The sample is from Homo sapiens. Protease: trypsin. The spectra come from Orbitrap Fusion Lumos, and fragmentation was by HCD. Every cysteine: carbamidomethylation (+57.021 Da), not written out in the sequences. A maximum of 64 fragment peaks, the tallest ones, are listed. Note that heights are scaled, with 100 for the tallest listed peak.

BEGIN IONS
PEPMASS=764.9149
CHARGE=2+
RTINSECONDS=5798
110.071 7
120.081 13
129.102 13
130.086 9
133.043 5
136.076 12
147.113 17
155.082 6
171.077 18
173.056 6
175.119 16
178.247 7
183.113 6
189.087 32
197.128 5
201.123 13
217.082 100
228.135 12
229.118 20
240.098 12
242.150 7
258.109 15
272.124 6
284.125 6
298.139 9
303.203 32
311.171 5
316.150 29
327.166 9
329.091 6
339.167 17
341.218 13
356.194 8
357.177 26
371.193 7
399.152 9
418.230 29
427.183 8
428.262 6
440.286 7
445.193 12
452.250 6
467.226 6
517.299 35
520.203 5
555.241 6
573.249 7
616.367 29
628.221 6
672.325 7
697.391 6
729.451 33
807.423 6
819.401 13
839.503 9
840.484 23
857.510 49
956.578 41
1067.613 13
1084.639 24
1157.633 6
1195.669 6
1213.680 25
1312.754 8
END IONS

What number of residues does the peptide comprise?
Residues: 14.

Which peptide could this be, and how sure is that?
  SEVEQVQLVVDGVK - almost certain, 99%

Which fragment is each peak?
y1 +K = 147.113, y3 +GV = 303.203, y4 +D = 418.230, y5 +V = 517.299, y6 +V = 616.367, y7 +L = 729.451, y8 +Q = 857.510, y9 +V = 956.578, y10 +Q = 1084.639, y11 +E = 1213.680, y12 +V = 1312.754, b2 +SE = 217.082, b3 +V = 316.150, b4 +E = 445.193, b5 +Q = 573.249, b6 +V = 672.325, y1-H2O = 129.102, y1-NH3 = 130.086, y8-H2O = 839.503, y8-NH3 = 840.484, y10-NH3 = 1067.613, y11-H2O = 1195.669, b3-H2O = 298.139, b4-H2O = 427.183, b5-H2O = 555.241, a2 = 189.087, int. DG = 173.056, int. EV-CO = 201.123, int. QV = 228.135, int. EV = 229.118, int. EQ-H2O = 240.098, int. QL = 242.150, int. EQ = 258.109, int. VDG = 272.124, int. VEQ-H2O = 339.167, int. VQL = 341.218, int. QVQ = 356.194, int. VEQ = 357.177, int. VVDG = 371.193, int. VQLV = 440.286

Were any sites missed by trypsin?
Count: 0.

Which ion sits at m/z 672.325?
m/z 672.325 represents b6, namely the first 6 residues (SEVEQV), charge 1+.

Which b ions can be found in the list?
b2, b3, b4, b5 and b6.

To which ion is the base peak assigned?
The peak at m/z 217.082 is assigned to b2, which represents the first 2 residues (SE), charge 1+.